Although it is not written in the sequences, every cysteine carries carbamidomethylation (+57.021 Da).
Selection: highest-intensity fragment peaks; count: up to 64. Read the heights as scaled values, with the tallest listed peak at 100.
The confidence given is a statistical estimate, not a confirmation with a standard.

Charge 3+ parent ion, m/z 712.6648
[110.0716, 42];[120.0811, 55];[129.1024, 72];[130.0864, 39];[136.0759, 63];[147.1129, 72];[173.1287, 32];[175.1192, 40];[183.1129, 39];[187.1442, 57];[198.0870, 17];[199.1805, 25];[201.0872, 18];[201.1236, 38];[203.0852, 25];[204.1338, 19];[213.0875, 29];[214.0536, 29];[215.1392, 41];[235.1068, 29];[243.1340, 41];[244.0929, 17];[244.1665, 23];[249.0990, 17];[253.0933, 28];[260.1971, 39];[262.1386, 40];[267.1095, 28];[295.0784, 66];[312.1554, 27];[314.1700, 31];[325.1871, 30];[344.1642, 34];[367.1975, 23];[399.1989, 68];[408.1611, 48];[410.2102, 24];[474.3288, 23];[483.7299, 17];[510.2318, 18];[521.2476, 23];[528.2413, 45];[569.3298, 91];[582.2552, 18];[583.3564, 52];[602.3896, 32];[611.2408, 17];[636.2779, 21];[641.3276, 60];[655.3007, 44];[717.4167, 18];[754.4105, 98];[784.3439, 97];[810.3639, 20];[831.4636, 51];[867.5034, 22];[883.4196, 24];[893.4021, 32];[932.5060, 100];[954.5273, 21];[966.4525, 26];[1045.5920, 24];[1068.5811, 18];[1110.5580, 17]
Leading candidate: M(+15.99)M(+15.99)LIDSDTENSIIIEHDK - 99%
Mods: oxidation on M1 and oxidation on M2
Calculated monoisotopic mass: 2134.9762 Da
Error: -1.7 ppm
Share of listed intensity explained: 32%
Bond coverage: 11 of 17
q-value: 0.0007
Observed mass: 2134.973 Da
Peak assignments:
[110.0716, 42] imm H;[120.0811, 55] ?;[129.1024, 72] y1-H2O;[130.0864, 39] y1-NH3;[136.0759, 63] ?;[147.1129, 72] y1;[173.1287, 32] ?;[175.1192, 40] ?;[183.1129, 39] ?;[187.1442, 57] ?;[198.0870, 17] ?;[199.1805, 25] ?;[201.0872, 18] ?;[201.1236, 38] ?;[203.0852, 25] ?;[204.1338, 19] ?;[213.0875, 29] ?;[214.0536, 29] ?;[215.1392, 41] ?;[235.1068, 29] ?;[243.1340, 41] ?;[244.0929, 17] ?;[244.1665, 23] ?;[249.0990, 17] ?;[253.0933, 28] ?;[260.1971, 39] ?;[262.1386, 40] y2;[267.1095, 28] ?;[295.0784, 66] b2;[312.1554, 27] ?;[314.1700, 31] ?;[325.1871, 30] ?;[344.1642, 34] b3-CH4SO;[367.1975, 23] ?;[399.1989, 68] y3;[408.1611, 48] b3;[410.2102, 24] ?;[474.3288, 23] ?;[483.7299, 17] ?;[510.2318, 18] y4-H2O;[521.2476, 23] b4;[528.2413, 45] y4;[569.3298, 91] ?;[582.2552, 18] ?;[583.3564, 52] ?;[602.3896, 32] ?;[611.2408, 17] ?;[636.2779, 21] b5;[641.3276, 60] y5;[655.3007, 44] ?;[717.4167, 18] ?;[754.4105, 98] y6;[784.3439, 97] ?;[810.3639, 20] ?;[831.4636, 51] ?;[867.5034, 22] ?;[883.4196, 24] ?;[893.4021, 32] ?;[932.5060, 100] ?;[954.5273, 21] y8;[966.4525, 26] ?;[1045.5920, 24] ?;[1068.5811, 18] ?;[1110.5580, 17] ?

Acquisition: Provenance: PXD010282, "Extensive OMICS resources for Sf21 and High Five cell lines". Species listed for the study: Spodoptera frugiperda and Trichoplusia ni. The sample: strain: Sf21; material: cells; extract: tryptic peptides, high pH reversed-phase prefractionated; method: MaxQuant Andromeda peak list, HCD FTMS. Proteins were cut into peptides with trypsin. The peak lists were processed by MaxQuant, which moves fragments of known charge to their 1+ m/z.